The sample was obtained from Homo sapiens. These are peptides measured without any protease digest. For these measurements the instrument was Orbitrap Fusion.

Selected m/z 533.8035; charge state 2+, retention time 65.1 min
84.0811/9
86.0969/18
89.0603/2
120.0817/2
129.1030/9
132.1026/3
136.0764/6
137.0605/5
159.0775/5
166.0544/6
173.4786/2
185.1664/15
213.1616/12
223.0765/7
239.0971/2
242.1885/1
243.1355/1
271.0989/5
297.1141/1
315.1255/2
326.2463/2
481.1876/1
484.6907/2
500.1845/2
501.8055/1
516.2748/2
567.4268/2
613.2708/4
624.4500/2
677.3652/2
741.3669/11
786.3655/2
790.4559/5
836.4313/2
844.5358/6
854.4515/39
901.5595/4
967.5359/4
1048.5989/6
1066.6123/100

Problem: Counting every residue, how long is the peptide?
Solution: It has 10 residues.

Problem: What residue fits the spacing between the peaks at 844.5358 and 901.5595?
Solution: Here the gap is 57.0237, a match for glycine (G) with its residue mass of 57.0215.

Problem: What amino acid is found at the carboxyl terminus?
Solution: Methionine (M)

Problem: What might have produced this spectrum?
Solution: VLLKLGGYGM[Oxidation]
Confidence: confident

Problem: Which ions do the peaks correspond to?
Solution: immonium K-NH3 84.0811, immonium L/I 86.0969, immonium Y 136.0764, y2-CH4SO 159.0775, y1 166.0544, a2 185.1664, b2 213.1616, y2 223.0765, internal LK 242.1885, b3 326.2463, y5 500.1845, precursor-CH4SO++ 501.8055, b5 567.4268, y6 613.2708, b6 624.4500, y7-CH4SO 677.3652, y7 741.3669, y8-CH4SO 790.4559, b8 844.5358, y8 854.4515, b9 901.5595, y9 967.5359, precursor 1066.6123

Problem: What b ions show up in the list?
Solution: b2, b3, b5, b6, b8 and b9.

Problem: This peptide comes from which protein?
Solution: NADH-ubiquinone oxidoreductase chain 4 (MT-ND4, P03905), residues 234 to 243.

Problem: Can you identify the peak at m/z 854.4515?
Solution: Ion y8 is the peak at m/z 854.4515: the last 8 residues (LKLGGYGM), charge 1+.

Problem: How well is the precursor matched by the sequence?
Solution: We calculate m/z 533.8019, so the error is +3.0 ppm.